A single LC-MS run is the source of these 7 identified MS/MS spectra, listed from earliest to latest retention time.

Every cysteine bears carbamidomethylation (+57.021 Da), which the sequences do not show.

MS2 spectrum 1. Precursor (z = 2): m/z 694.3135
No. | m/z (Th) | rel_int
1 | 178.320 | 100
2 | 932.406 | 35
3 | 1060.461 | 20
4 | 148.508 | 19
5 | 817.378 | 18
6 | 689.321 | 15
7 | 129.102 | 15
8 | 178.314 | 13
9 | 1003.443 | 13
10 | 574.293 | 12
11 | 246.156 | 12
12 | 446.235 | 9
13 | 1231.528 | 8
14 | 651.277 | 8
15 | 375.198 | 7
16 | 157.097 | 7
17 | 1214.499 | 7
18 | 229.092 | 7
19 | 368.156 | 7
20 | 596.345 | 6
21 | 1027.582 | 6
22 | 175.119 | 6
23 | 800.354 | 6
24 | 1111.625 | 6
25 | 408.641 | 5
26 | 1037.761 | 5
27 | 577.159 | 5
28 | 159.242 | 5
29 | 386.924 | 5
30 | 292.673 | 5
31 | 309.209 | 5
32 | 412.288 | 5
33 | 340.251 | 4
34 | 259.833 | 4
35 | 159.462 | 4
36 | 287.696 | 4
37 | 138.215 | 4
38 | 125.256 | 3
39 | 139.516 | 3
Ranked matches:
* GVGNGADQDQAEAR [0.99]
Theoretical neutral mass: 1386.6124 Da; Error: +0.0 ppm; Share of listed intensity explained: 48%; Cleavages seen: 11 of 13; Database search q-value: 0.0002; Measured neutral mass: 1386.612 Da
Peaks accounted for: 932.41 (y8) | 1060.46 (y10) | 817.38 (y7) | 689.32 (y6) | 129.10 (a2) | 1003.44 (y9) | 574.29 (y5) | 246.16 (y2) | 446.24 (y4) | 1231.53 (y12) | 375.20 (y3) | 157.10 (b2) | 1214.50 (y12-NH3) | 229.09 (int. GNG) | 368.16 (b5-NH3) | 175.12 (y1) | 800.35 (y7-NH3)

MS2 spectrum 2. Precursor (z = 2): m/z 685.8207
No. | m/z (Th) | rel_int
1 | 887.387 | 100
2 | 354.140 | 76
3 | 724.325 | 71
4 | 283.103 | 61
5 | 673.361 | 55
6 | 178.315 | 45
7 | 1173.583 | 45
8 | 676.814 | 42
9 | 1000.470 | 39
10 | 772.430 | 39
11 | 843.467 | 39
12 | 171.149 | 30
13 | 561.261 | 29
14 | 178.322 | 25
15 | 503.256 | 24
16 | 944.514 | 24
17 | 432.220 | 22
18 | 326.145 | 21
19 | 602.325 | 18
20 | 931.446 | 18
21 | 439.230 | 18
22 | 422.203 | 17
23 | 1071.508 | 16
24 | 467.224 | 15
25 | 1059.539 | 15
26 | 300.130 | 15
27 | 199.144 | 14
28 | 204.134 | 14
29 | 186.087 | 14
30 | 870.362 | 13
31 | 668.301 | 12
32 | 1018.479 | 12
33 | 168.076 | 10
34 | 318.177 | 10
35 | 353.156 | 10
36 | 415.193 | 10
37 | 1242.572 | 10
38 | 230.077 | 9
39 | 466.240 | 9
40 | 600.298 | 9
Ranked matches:
* QGNALYYENNGK [0.99]
Theoretical neutral mass: 1369.6262 Da; Error: +0.4 ppm; Share of listed intensity explained: 55%; Cleavages seen: 10 of 11; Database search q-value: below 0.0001; Measured neutral mass: 1369.627 Da
Peaks accounted for: 887.39 (y7) | 354.14 (b4-NH3) | 724.33 (y6) | 283.10 (b3-NH3) | 676.81 (precursor-H2O(2+)) | 1000.47 (y8) | 561.26 (y5) | 432.22 (y4) | 1071.51 (y9) | 467.22 (b5-NH3) | 300.13 (b3) | 204.13 (y2) | 186.09 (b2) | 870.36 (y7-NH3) | 168.08 (b2-H2O) | 318.18 (y3) | 353.16 (b4-H2O) | 415.19 (y4-NH3) | 1242.57 (y11) | 466.24 (b5-H2O)
Probably mixed in: VVNDTAVAVNQGGK, charge 2, m/z 686.37; its peaks: 199.14 (b2) | 503.26 (y5) | 600.30 (b6) | 602.33 (y6) | 673.36 (y7) | 772.43 (y8) | 843.47 (y9) | 944.51 (y10) | 1059.54 (y11) | 1173.58 (y12)

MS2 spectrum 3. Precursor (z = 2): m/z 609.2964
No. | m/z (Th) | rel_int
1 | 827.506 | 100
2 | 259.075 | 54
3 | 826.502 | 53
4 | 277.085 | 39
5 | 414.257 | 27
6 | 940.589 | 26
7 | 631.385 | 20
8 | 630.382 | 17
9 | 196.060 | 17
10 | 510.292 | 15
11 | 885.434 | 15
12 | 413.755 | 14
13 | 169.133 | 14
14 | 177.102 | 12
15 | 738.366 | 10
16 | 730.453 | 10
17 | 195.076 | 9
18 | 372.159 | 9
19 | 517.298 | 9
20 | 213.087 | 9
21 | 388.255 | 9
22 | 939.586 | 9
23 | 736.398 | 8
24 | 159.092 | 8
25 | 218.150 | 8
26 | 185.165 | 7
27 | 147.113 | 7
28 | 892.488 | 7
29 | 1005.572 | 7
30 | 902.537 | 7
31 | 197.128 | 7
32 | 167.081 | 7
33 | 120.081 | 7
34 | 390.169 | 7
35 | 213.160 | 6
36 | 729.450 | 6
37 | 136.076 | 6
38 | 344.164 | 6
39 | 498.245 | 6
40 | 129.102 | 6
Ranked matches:
* GFQFYEGLEK [0.90]
Theoretical neutral mass: 1216.5764 Da; Error: +1.5 ppm; Share of listed intensity explained: 11%; Cleavages seen: 3 of 9; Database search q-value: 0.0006; Measured neutral mass: 1216.578 Da
Peaks accounted for: 885.43 (y7) | 177.10 (a2) | 738.37 (y6) | 147.11 (y1) | 120.08 (imm(F)) | 136.08 (imm(Y)) | 498.25 (y8-H2O(2+)) | 129.10 (y1-H2O)
Probably mixed in: EM[+15.9949]LPVLEAVAK, charge 2, m/z 608.34; its peaks: 218.15 (y2) | 277.09 (b2) | 388.26 (y4) | 390.17 (b3) | 517.30 (y5) | 630.38 (y6) | 729.45 (y7) | 826.50 (y8) | 939.59 (y9)

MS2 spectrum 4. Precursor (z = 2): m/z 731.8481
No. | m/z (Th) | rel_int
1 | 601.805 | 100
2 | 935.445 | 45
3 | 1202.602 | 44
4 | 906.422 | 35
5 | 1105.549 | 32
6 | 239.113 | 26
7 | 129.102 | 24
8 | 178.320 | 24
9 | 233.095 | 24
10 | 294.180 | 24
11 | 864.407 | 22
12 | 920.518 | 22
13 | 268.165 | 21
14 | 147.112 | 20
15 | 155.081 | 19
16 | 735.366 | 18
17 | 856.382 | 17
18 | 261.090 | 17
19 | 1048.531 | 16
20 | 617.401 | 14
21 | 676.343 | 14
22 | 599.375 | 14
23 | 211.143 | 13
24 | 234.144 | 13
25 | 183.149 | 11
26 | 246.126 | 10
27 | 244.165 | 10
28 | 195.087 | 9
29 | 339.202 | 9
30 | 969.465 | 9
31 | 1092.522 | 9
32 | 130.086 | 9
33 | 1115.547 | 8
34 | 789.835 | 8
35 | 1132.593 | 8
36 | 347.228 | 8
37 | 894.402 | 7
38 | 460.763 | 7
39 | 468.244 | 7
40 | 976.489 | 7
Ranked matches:
* MEPGLAESWDISK [0.99]
Theoretical neutral mass: 1461.6810 Da; Error: +0.5 ppm; Share of listed intensity explained: 59%; Cleavages seen: 9 of 12; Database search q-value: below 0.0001; Measured neutral mass: 1461.682 Da
Peaks accounted for: 601.81 (y11(2+)) | 935.45 (y8) | 1202.60 (y11) | 1105.55 (y10) | 129.10 (y1-H2O) | 233.10 (a2) | 864.41 (y7) | 268.17 (int. PGL) | 147.11 (y1) | 155.08 (int. PG) | 735.37 (y6) | 261.09 (b2) | 1048.53 (y9) | 234.14 (y2) | 339.20 (int. PGLA) | 130.09 (y1-NH3) | 347.23 (y3) | 468.24 (int. PGLAE)

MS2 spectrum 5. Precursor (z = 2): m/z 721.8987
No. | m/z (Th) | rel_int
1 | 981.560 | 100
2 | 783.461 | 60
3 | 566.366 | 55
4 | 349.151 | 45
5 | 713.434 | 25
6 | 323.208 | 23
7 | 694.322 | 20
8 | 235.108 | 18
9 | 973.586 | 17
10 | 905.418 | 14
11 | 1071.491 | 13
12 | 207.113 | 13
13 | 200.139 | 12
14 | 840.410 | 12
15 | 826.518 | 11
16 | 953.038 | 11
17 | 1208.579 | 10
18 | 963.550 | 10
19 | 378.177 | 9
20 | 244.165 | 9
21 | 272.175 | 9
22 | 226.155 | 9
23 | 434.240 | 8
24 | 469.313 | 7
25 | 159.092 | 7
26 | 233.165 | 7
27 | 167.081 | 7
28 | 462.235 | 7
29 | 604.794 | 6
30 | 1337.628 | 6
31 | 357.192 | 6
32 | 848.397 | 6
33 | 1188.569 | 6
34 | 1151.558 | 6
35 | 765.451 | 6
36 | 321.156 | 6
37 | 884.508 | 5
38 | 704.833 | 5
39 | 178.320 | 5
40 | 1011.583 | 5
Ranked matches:
* SFNIPTPPLDTLK [0.90]
Theoretical neutral mass: 1441.7817 Da; Error: +0.8 ppm; Share of listed intensity explained: 45%; Cleavages seen: 5 of 12; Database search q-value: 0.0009; Measured neutral mass: 1441.783 Da
Peaks accounted for: 981.56 (y9) | 783.46 (y7) | 349.15 (b3) | 235.11 (b2) | 207.11 (a2) | 963.55 (y9-H2O) | 434.24 (y8-NH3(2+)) | 462.24 (b4) | 765.45 (y7-H2O) | 321.16 (a3) | 884.51 (y8)
Probably mixed in: WLGITWAEGPDVGGPHGPYR, charge 3, m/z 722.36; its peaks: 357.19 (b3) | 840.41 (y8) | 1151.56 (y11) | 1208.58 (y12) | 1337.63 (y13)

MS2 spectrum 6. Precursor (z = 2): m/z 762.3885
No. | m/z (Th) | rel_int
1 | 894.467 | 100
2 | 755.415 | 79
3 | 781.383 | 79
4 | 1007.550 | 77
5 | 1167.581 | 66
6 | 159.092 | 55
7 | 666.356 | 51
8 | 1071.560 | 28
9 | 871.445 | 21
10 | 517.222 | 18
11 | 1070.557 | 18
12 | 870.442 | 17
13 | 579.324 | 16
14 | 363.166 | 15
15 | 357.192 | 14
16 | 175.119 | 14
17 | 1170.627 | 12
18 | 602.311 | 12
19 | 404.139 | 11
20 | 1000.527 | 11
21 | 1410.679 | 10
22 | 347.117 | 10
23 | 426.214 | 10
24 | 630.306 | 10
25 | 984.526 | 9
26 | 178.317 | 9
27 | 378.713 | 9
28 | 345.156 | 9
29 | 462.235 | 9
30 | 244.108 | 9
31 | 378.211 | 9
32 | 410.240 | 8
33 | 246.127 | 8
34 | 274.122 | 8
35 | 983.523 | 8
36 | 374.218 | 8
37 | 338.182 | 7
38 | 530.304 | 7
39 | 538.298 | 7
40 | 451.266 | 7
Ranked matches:
* LGWCLLDSGALYR [0.99]
Theoretical neutral mass: 1522.7602 Da; Error: +1.5 ppm; Share of listed intensity explained: 66%; Cleavages seen: 10 of 12; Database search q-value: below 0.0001; Measured neutral mass: 1522.762 Da
Peaks accounted for: 894.47 (y8) | 781.38 (y7) | 1007.55 (y9) | 1167.58 (y10) | 159.09 (imm(W)) | 666.36 (y6) | 517.22 (b4) | 579.32 (y5) | 357.19 (b3) | 175.12 (y1) | 602.31 (a5) | 404.14 (int. GWC) | 1410.68 (y12) | 347.12 (int. WC) | 630.31 (b5) | 244.11 (int. GW) | 246.13 (int. CL-CO) | 274.12 (int. CL) | 338.18 (y2) | 451.27 (y3)

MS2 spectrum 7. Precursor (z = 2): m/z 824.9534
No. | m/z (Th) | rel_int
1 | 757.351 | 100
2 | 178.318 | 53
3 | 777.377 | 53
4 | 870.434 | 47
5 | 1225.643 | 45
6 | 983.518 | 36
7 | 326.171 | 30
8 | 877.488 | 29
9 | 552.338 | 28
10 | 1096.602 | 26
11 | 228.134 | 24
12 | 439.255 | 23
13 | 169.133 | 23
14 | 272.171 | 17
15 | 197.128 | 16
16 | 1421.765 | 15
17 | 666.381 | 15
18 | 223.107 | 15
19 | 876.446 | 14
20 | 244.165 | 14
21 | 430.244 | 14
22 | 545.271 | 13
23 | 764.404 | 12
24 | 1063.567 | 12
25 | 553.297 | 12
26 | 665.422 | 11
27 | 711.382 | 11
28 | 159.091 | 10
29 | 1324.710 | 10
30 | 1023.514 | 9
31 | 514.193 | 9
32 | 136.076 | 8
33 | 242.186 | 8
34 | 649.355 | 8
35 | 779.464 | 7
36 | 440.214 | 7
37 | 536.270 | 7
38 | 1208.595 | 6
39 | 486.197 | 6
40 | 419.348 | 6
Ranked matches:
* INPVELLIPDDWPK [0.99]
Theoretical neutral mass: 1647.8872 Da; Error: +3.1 ppm; Share of listed intensity explained: 69%; Cleavages seen: 10 of 13; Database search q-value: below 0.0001; Measured neutral mass: 1647.892 Da
Peaks accounted for: 757.35 (y6) | 870.43 (y7) | 1225.64 (y10) | 983.52 (y8) | 326.17 (int. PVE) | 552.34 (int. PVELL) | 1096.60 (y9) | 228.13 (b2) | 439.26 (int. PVEL) | 169.13 (int. PV-CO) | 197.13 (int. PV) | 1421.77 (y12) | 666.38 (b6) | 244.17 (y2) | 430.24 (y3) | 545.27 (y4) | 553.30 (b5) | 665.42 (int. PVELLI) | 711.38 (y12(2+)) | 159.09 (imm(W)) | 1324.71 (y11) | 514.19 (int. PDDW) | 649.36 (b6-NH3) | 779.46 (b7) | 440.21 (int. NPVE) | 536.27 (b5-NH3)

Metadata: The protein sample was treated with trypsin for digestion. Fragmentation was done with HCD.